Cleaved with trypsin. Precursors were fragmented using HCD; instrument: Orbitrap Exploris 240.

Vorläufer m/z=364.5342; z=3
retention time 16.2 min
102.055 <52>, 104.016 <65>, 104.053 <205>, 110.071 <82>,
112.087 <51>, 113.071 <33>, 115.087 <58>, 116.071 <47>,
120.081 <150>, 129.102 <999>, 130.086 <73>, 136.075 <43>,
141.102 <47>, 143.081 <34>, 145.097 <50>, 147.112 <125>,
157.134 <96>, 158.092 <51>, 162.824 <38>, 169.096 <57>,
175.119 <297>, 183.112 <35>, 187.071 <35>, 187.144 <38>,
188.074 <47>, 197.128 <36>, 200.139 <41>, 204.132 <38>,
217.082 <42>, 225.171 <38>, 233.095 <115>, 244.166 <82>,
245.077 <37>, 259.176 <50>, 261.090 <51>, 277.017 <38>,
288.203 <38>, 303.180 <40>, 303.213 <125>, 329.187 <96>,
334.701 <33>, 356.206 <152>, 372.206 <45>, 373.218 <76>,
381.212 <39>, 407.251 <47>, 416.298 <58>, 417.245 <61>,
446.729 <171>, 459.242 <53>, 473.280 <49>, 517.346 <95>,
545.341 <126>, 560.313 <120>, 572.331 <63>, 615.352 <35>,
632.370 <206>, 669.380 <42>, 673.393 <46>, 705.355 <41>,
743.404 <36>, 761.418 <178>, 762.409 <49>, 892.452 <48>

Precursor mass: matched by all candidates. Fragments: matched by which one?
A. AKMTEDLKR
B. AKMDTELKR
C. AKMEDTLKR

Answer: C
How many b and y ions match? 9 for A, 10 for B and 12 for C.

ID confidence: very high
Peak identities: 102.055 imm E, 104.053 imm M, 112.087 imm R-NH3, 158.092 y1-NH3, 175.119 y1, 183.112 b2-NH3, 200.139 b2, 259.176 y4²⁺, 303.180 a3, 303.213 y2, 372.206 y6-H2O²⁺, 381.212 y6²⁺, 416.298 y3, 446.729 y7²⁺, 459.242 b8²⁺, 517.346 y4, 615.352 y5-NH3, 632.370 y5, 743.404 y6-H2O, 761.418 y6, 892.452 y7